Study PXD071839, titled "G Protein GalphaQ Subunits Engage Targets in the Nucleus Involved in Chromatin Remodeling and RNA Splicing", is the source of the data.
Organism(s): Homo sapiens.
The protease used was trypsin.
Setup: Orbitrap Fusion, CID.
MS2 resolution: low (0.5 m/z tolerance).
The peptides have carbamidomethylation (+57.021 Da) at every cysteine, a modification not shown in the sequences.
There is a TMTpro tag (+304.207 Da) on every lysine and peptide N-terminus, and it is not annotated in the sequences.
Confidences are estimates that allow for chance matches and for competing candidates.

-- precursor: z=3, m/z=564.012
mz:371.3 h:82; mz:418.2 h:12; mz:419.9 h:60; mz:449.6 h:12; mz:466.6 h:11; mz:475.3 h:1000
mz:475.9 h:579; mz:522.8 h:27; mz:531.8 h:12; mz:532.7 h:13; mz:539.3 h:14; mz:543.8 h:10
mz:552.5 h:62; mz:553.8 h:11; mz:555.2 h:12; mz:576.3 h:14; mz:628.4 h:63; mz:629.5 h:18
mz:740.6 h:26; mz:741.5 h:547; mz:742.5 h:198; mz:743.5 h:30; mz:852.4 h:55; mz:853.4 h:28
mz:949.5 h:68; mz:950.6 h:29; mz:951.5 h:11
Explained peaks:
- y8, 852.4
- y9 +P, 949.5
- y9++, 475.3
- b3 +LPL, 628.4
- b4 +L, 741.5
- b4++, 371.3
- b5++ +P, 419.9
- y10-H2O++, 522.8
- b3 iso1, 629.5
- b4 iso1, 742.5
- y8 iso1, 853.4
- y9 iso1, 950.6
Proposed peptide: LPLLPPESPGPLR, 90%
Intensity explained: 72% | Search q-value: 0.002 | From protein: Protein scribble homolog (SCRIB, Q14160) | Residues: 846-858 | Taxon: Homo sapiens | Observed mass: 1689.014 Da